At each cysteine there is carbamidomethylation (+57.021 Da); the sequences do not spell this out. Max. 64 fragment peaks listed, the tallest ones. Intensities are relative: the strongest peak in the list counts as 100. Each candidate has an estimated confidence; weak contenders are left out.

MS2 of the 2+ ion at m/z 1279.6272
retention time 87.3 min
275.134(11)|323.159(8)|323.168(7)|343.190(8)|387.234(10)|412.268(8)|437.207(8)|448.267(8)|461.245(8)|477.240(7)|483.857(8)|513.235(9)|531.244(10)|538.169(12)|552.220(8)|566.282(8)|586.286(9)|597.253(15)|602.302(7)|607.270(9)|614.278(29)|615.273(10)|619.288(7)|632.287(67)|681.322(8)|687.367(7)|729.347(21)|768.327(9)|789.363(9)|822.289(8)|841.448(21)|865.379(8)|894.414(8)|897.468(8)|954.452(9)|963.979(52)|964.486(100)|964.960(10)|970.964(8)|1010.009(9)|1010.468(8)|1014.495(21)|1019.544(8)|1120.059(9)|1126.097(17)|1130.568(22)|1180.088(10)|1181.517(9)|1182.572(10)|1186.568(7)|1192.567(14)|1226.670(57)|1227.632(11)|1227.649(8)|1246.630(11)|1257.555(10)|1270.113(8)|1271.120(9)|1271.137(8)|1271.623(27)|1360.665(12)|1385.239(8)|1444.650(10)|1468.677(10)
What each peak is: 275.134 -> a3+, 513.235 -> b5-H2O+, 531.244 -> b5+, 614.278 -> b6-H2O+, 615.273 -> b6-NH3+, 632.287 -> b6+, 729.347 -> b7+, 954.452 -> b9+, 963.979 -> y18++, 964.486 -> y18++ 13C, 1014.495 -> y19++, 1120.059 -> y21-NH3++, 1246.630 -> y12+, 1271.120 -> p-NH3++, 1271.623 -> p-NH3++ 13C, 1360.665 -> y13+
Peptide: TSNDITPPQMLNPMIAMTSGVSPR, probability 0.90
Mods: none | Chemical formula: C107H180N30O36S3 | Intensity explained: 45% | Precursor neutral mass: 2557.240 Da | Stretches of unproven order: T1-I5, P8-Q9, M10-L11, P13-R24

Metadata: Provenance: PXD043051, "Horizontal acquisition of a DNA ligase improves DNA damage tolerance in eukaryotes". The sample under study is from Adineta vaga. Sample conditions: material: whole animal soluble protein extract. Digestion was done with trypsin. Instrument | timsTOF Pro.